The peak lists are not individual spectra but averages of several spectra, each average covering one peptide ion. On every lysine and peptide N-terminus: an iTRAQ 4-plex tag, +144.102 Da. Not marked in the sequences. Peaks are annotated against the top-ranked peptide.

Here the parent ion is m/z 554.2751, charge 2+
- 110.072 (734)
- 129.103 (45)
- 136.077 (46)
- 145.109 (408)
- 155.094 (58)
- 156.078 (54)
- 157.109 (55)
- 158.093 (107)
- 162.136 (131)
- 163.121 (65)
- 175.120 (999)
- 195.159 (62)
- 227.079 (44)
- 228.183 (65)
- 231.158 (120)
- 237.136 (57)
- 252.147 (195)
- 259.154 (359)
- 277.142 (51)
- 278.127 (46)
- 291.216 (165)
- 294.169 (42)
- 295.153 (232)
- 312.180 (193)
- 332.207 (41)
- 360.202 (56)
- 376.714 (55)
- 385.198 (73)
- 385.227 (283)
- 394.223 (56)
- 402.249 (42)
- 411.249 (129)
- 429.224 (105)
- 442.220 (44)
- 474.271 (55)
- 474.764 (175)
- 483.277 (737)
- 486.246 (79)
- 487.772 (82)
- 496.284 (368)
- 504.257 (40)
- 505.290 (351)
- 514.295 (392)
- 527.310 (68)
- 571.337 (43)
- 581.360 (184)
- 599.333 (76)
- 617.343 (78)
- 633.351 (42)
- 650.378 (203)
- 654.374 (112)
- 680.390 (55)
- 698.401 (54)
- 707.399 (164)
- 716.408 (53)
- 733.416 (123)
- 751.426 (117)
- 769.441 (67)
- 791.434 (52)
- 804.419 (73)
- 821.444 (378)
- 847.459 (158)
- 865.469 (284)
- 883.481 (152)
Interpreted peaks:
175.12	y1
312.18	y2
411.25	y3
581.36	y5
259.15	b1
360.20	b2
157.11	y1-H2O
158.09	y1-NH3
294.17	y2-H2O
295.15	y2-NH3
394.22	y3-NH3
650.38	y6-H3PO4
751.43	y7-H3PO4
429.22	b3-H3PO4
486.25	b4-H3PO4
599.33	b5-H3PO4
698.40	b6-H3PO4
231.16	a1
332.21	a2
505.29	parent-H3PO4 2+
237.14	int VH
110.07	imm H
145.11	cleaved tag
Rank 1: NTS(ph)GLVHR
Estimated probability: 0.99
Calculated mass: 1106.5356 Da

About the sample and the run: organism=Plasmodium falciparum. Note that fragmentation was by HCD.